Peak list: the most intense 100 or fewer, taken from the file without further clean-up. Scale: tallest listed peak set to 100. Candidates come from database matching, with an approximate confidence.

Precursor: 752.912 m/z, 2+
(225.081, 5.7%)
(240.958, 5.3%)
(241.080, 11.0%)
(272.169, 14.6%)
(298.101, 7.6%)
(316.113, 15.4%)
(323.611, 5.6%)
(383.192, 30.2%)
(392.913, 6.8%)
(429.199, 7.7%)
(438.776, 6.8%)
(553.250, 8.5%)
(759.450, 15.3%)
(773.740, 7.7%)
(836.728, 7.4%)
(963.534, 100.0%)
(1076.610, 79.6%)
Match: EEGILGFFAGLVPR
Probability: 0.90
Theoretical neutral mass: 1503.8086 Da | Matched intensity: 75% | Cleavages seen: 5 of 13 | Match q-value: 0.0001 | From protein: Mitochondrial carrier homolog 2 (MTCH2, Q9Y6C9) | Position in protein: 172-185
Assigned peaks: y9+ (963.534); y10+ (1076.610); b3+ (316.113); y7+ (759.450); y2+ (272.169); b2-H2O+ (241.080); b4+ (429.199); b3-H2O+ (298.101)

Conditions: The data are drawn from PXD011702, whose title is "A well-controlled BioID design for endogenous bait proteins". Sample: Homo sapiens. The sample: strain: HCT116; material: cells; treatment: doxorubicin and biotin; dose: doxorubicin 1 µM; biotin 50 µM; time: 24 h; medium: McCoy's 5A with dialyzed FBS; extract: streptavidin enrichment of biotinylated proteins. Proteolysis: trypsin. The mass spectrometer used for acquisition was Q Exactive. These are deconvoluted peaks, so an ion of higher charge, the precursor included, can appear at its 1+ m/z.